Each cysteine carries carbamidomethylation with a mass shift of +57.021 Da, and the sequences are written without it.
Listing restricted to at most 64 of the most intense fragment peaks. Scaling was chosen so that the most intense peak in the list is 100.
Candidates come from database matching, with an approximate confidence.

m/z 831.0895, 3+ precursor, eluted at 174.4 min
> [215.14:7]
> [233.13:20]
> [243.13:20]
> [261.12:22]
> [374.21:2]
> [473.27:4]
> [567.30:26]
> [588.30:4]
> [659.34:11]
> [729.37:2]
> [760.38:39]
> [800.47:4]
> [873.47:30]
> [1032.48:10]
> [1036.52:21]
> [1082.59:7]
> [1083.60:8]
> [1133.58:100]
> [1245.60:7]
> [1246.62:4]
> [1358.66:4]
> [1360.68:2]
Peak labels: [(473.27, "y5"), (588.30, "y6 +D"), (659.34, "y7 +A"), (760.38, "y8 +T"), (873.47, "y9 +I"), (1036.52, "y10 +Y"), (1133.58, "y11 +P"), (567.30, "y11++"), (1360.68, "y13 +NL"), (243.13, "b2 +IE"), (729.37, "b7"), (1032.48, "b10 +STD"), (1245.60, "b12 +VN"), (1358.66, "b13 +L"), (215.14, "a2"), (233.13, "internal PY-CO"), (261.12, "internal PY"), (374.21, "internal LPY")]
Proposed sequence: IELSSAQSTDVNLPYITADATGPK [very strong]
Chemical formula: C108H175N27O40 | Matched intensity: 93% | Bonds covered: 12 of 23 | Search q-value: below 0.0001 | From protein: Chaperone protein DnaK (dnaK, Q88DU2) | Neutral mass: 2490.247 Da | Order taken from the database: I1-E2, L3-Q7, S8-D10, A20-K24

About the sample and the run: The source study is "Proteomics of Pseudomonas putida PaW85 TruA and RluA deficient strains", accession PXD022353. The sample material stems from Pseudomonas putida KT2440. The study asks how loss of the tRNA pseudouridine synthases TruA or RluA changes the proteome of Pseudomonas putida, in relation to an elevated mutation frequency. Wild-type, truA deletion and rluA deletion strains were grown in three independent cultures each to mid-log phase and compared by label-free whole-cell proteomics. Experimental condition: strain: PaW85 (KT2440 isogenic); material: whole cells; genotype: wild type; medium: M9 glucose + casamino acids; time: mid-log phase. Protease used: trypsin. The peptides were measured on LTQ Orbitrap XL.